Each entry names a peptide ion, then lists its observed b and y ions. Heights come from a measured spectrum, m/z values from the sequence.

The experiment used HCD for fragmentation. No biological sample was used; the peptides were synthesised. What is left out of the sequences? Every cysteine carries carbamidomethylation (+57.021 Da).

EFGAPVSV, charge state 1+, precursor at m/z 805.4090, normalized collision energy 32
205.12 [17.00] y2,
277.12 [4.00] b2,
304.19 [6.00] y3,
334.14 [20.00] b3,
401.24 [100.00] y4,
405.18 [8.00] b4,
472.28 [5.00] y5,
502.23 [6.00] b5,
529.30 [1.00] y6,
601.30 [5.00] b6,
688.33 [1.00] b7

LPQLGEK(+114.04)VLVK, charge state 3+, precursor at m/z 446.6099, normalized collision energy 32
147.11 [100.00] y1,
211.14 [18.01] b2,
246.18 [72.02] y2,
339.20 [52.00] b3,
350.74 [3.00] y5(2+),
359.27 [62.99] y3,
415.26 [8.00] y6(2+),
440.75 [3.00] b7(2+),
443.77 [5.00] y7(2+),
452.29 [15.00] b4,
458.33 [56.01] y4,
490.28 [5.00] b8(2+),
500.31 [5.00] y8(2+),
509.31 [7.00] b5,
564.34 [3.00] y9(2+),
596.36 [5.00] b10(2+),
612.87 [74.02] y10(2+),
638.35 [16.00] b6,
700.47 [17.00] y5,
829.51 [24.00] y6,
880.49 [8.00] b7,
886.54 [46.00] y7,
979.56 [14.00] b8,
999.62 [45.00] y8,
1092.64 [2.00] b9,
1127.68 [7.00] y9

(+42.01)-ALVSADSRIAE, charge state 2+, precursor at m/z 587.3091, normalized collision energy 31
148.06 [14.00] y1,
219.10 [11.00] y2,
227.14 [60.99] b2,
326.21 [23.00] b3,
413.24 [7.00] b4,
474.24 [6.00] y9(2+),
488.28 [2.00] y4,
575.31 [24.00] y5,
690.34 [23.00] y6,
761.38 [24.00] y7,
842.44 [8.00] b8,
848.41 [100.00] y8,
947.48 [16.00] y9,
955.52 [10.00] b9,
1026.56 [6.00] b10

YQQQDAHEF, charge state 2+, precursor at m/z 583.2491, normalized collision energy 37
166.09 [14.00] y1,
292.13 [75.00] b2,
295.13 [5.00] y2,
420.19 [9.00] b3,
432.19 [100.00] y3,
503.22 [37.99] y4,
548.25 [2.00] b4,
618.25 [37.99] y5,
663.27 [20.00] b5,
746.31 [15.00] y6,
874.37 [13.00] y7,
1002.43 [3.00] y8

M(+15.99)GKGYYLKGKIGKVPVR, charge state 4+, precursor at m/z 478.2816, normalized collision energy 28
175.12 [17.14] y1,
186.12 [37.13] y3(2+),
235.66 [5.71] y4(2+),
274.19 [2.86] y2,
361.24 [2.86] y10(3+),
371.24 [100.00] y3,
398.94 [2.86] y11(3+),
453.29 [2.86] y12(3+),
470.31 [20.00] y4,
477.32 [22.85] y9(2+),
479.25 [11.43] b8(2+),
480.94 [25.71] b13(3+),
513.96 [37.13] b14(3+),
526.66 [14.28] y14(3+),
541.36 [28.56] y10(2+),
553.24 [5.71] b5,
588.36 [5.71] y16(3+),
597.91 [8.57] y11(2+),
598.40 [5.71] y5,
655.42 [5.71] y6,
716.31 [8.57] b6,
720.91 [2.86] b13(2+)

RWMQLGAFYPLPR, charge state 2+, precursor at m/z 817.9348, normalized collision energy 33
175.12 [59.28] y1,
272.17 [66.65] y2,
343.19 [14.82] b2,
422.22 [11.11] b7(2+),
482.31 [51.86] y4,
645.37 [16.66] y5,
772.39 [14.82] b6,
843.43 [42.60] b7,
863.48 [14.82] y7,
920.50 [50.00] y8,
990.50 [62.94] b8,
1033.58 [25.93] y9,
1153.56 [100.00] b9,
1161.64 [22.22] y10,
1292.68 [46.29] y11,
1363.70 [81.49] b11,
1478.76 [87.06] y12